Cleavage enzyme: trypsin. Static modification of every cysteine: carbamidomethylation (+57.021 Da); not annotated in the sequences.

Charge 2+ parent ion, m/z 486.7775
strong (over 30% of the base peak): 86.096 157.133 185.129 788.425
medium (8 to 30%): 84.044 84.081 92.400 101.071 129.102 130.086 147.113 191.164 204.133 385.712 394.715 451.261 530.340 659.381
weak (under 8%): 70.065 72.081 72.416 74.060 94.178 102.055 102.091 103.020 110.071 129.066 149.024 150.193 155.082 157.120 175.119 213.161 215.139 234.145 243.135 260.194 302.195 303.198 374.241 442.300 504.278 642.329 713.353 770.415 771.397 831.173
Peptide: ALEENRLK (confident, 99%)
Modifications: none; Elemental formula: C41H73N13O14; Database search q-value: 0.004; Taxon: Helicobacter pylori; Order not shown by the fragments: N5-R6
Annotated peaks: 157.133: a2 | 86.096: Imm-L/I | 788.425: y6 | 185.129: b2 | 451.261: y7^2 | 129.102: y1-H2O | 659.381: y5 | 394.715: y6^2 | 84.081: Imm-K-NH3 | 385.712: y6-H2O^2 | 530.340: y4 | 147.113: y1 | 84.044: Imm-E-H2O | 130.086: y1-NH3 | 102.055: Imm-E | 771.397: y6-NH3 | 215.139: int(LE-CO) | 243.135: int(LE) | 770.415: y6-H2O | 713.353: b6 | 260.194: y2